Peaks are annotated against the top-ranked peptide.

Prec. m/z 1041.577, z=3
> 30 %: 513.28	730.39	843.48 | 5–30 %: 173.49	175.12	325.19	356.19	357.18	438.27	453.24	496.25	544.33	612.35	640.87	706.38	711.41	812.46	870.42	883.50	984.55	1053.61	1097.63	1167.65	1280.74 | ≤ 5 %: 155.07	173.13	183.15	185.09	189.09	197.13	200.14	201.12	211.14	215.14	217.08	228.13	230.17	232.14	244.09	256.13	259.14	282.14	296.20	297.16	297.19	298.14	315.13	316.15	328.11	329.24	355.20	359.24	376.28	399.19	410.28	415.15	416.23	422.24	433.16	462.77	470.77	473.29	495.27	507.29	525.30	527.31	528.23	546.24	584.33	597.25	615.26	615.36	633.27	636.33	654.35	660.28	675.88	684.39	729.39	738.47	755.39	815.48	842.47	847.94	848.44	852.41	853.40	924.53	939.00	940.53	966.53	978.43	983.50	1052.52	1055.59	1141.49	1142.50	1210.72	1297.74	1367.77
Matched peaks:
175.12 y1
232.14 y2
416.23 y4
513.28 y5
612.35 y6
711.41 y7
812.46 y8
883.50 y9
984.55 y10
1097.63 y11
1210.72 y12
1297.74 y13
329.24 b1
473.29 b3
544.33 b4
615.36 b5
730.39 b6
843.48 b7
940.53 b8
1053.61 b9
1167.65 b10
1280.74 b11
1367.77 b12
399.19 y4-NH3
495.27 y5-H2O
496.25 y5-NH3
966.53 y10-H2O
815.48 a7
173.13 IS-CO internal
183.15 IP-CO internal
185.09 PS internal
189.09 SE-CO internal
197.13 VP internal
200.14 IN-CO internal
201.12 IS internal
211.14 IP internal
215.14 LT internal
217.08 SE internal
228.13 IN internal
282.14 PPS internal
296.20 VVP internal
298.14 DLS-H2O internal
316.15 DLS internal
325.19 PIN internal
433.16 SETD internal
438.27 IPIN internal
525.30 PINIS internal
654.35 PINISE internal
230.17 tag ion
Candidates, best first:
1. (tmt)-VGSAADIPINISETDLSLLTATVVPPSGR 0.99
PTMs: a TMT 6/10/11-plex tag on the N-terminus
Chemical formula: C134[13C]4H233N34[15N]O46
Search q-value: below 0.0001
Protein's organism: Sus scrofa

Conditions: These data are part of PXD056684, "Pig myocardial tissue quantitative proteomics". Biological source: Sus scrofa domesticus. Experimental condition: strain: Large White; material: myocardial tissue. Cleaved with trypsin. Fragmentation: HCD; instrument: Orbitrap Fusion.